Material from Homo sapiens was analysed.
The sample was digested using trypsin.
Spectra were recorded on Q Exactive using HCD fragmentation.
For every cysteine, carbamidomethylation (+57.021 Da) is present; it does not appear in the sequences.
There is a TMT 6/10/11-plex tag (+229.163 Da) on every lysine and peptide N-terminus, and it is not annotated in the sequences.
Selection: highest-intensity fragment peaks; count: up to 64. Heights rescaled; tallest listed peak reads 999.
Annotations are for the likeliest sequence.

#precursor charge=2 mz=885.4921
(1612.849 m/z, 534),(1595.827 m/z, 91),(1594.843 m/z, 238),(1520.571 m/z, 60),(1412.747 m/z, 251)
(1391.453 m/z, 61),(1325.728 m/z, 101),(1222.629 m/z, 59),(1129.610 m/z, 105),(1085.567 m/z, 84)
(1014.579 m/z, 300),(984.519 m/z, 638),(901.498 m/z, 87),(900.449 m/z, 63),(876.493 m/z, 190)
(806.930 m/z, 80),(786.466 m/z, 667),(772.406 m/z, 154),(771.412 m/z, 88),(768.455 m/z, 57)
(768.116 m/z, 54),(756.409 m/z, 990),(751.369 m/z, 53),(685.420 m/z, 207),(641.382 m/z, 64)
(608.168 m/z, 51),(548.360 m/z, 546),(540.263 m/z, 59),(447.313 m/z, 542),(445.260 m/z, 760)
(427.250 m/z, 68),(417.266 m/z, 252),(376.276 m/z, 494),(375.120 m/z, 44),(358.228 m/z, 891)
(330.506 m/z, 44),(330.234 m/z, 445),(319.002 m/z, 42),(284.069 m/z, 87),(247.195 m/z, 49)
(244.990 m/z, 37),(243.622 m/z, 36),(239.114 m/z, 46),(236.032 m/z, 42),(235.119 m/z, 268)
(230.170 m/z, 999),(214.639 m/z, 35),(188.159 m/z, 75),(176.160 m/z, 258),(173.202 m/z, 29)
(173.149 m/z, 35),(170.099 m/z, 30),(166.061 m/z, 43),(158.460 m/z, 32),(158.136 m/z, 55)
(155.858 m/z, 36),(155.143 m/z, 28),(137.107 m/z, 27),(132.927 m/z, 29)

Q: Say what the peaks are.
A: 230.17 intact tag, 756.41 b5, 358.23 b1, 445.26 b2, 786.47 y5, 984.52 b7, 548.36 y3, 447.31 y2, 376.28 y1, 330.23 a1, 1014.58 y7, 417.27 a2, 1412.75 y11, 685.42 y4, 876.49 parent-H2O^2, 1129.61 y8, 1325.73 y10, 901.50 y6, 1085.57 b8, 427.25 b2-H2O, 641.38 b4, 540.26 internal PVDID, 1222.63 b9, 768.46 y5-H2O, 239.11 internal TH

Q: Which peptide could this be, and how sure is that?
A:
* QSPVDIDTHTAK (0.99)

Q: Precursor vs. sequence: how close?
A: The m/z should be 885.4935 in theory, so the error is -1.6 ppm.

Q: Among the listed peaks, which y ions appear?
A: y1, y2, y3, y4, y5, y6, y7, y8, y10 and y11.

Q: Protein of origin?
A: Carbonic anhydrase 2 (CA2, P00918), residues 28 to 39.